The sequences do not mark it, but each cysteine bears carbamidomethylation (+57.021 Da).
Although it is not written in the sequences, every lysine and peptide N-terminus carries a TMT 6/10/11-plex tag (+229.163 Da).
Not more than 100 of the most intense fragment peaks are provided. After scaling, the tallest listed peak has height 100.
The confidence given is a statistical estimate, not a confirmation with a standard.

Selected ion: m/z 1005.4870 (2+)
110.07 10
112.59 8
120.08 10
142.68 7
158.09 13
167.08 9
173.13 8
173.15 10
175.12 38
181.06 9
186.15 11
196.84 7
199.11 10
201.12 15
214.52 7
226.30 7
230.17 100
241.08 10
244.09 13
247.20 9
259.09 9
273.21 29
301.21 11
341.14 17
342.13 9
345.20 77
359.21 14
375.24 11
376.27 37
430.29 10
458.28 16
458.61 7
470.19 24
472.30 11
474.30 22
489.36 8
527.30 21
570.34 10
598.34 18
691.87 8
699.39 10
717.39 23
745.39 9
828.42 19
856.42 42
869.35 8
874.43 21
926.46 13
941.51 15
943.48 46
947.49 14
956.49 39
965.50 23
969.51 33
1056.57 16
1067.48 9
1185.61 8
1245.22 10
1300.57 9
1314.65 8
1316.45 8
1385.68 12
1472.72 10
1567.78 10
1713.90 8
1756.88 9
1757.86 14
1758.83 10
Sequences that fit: {"DLS[Phospho]AEEIPENEVSLR": "99%"}
Mods: phosphorylation on S3
Molecular formula: C79[13C]4H138N20[15N]O34P
Theoretical neutral mass: 2008.9557 Da
Explained intensity: 63%
Backbone bonds with an ion: 11 of 14
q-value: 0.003
Species: Homo sapiens
Order not shown by the fragments: P8-E9, N10-E11, S13-L14
Peak labels:
y1	175.12
y3	375.24
y4	474.30
y6	717.39
y8	943.48
y9	1056.57
y10	1185.61
y11	1314.65
y12	1385.68
b1	345.20
b2	458.28
b7	1067.48
y1-NH3	158.09
y6-H2O	699.39
y7-H2O	828.42
y8-NH3	926.46
y14-H3PO4	1567.78
b3-H3PO4	527.30
b4-H3PO4	598.34
b6-H3PO4	856.42
b7-H3PO4	969.51
a2	430.29
parent-H3PO4²⁺	956.49
internal-SL-CO	173.13
internal-SL	201.12
internal-EE-H2O	241.08
internal-EN	244.09
internal-EE	259.09
internal-PEN	341.14
internal-PENE	470.19
intact tag	230.17

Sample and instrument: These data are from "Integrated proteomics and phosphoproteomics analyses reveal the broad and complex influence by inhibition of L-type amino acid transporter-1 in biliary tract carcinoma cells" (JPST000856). The sample analysed here came from Homo sapiens. Recorded for this sample: strain: HuCCT1; material: biliary tract cancer cells; extract: IMAC phosphopeptide enrichment. Cleaved with trypsin. Instrument of acquisition: Q Exactive.